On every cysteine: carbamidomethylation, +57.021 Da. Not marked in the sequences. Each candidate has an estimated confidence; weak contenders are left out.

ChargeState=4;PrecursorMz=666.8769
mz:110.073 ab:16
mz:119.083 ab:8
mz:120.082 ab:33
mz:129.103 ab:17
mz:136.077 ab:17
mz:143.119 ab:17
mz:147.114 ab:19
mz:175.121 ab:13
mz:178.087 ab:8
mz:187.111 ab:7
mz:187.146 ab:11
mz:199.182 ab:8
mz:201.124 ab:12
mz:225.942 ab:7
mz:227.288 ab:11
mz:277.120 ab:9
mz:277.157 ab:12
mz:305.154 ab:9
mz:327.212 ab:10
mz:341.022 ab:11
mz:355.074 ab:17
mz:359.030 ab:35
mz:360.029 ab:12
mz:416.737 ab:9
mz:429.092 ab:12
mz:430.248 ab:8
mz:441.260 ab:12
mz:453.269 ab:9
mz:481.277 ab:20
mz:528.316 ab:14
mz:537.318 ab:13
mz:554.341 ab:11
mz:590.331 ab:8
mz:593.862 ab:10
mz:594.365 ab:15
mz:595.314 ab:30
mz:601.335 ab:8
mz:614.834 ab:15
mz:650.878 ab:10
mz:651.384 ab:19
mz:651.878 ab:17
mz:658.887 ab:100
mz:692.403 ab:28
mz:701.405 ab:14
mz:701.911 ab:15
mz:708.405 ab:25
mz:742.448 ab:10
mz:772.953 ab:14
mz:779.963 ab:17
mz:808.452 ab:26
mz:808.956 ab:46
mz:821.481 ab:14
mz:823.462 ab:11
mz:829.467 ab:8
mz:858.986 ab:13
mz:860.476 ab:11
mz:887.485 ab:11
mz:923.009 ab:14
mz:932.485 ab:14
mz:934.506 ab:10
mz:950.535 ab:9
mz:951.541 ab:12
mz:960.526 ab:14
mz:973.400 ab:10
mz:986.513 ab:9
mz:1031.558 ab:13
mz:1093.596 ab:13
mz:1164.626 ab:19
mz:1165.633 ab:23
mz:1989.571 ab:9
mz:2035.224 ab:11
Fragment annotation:
110.073  immonium H
129.103  y1-18
136.077  immonium Y
147.114  y1
430.248  b8(2+)
441.260  b4
528.316  b10-18(2+)
537.318  b10(2+)
554.341  b5
593.862  b11(2+)
594.365  b11(2+) isotope
595.314  y5
650.878  b12(2+)
651.384  b6
692.403  b13-18(2+)
701.405  b13(2+)
701.911  b13(2+) isotope
708.405  y6
808.452  b15(2+)
808.956  b15(2+) isotope
821.481  y7
950.535  y8
960.526  b9
1164.626  y10
1165.633  y10 isotope
Best candidate: RGQVLPAHTLLNTVDVELIYEGVK, probability 0.99
PTMs: none | Calculated mass: 2663.4647 Da | Precursor error: +5.2 ppm | Explained intensity: 40% | Cleavages seen: 16 of 23 | Measured neutral mass: 2663.478 Da | Termini: one end was not made by the enzyme | Order not shown by the fragments: R1-V4, A7-H8, Y20-V23

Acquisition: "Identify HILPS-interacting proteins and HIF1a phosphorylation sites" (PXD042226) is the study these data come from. The sample was obtained from Homo sapiens. Recorded for this sample: material: RNA pull-down eluate; treatment: bait: biotinylated antisense HILPS RNA (control). Protein cleavage by trypsin. Spectra were recorded on Q Exactive using HCD fragmentation.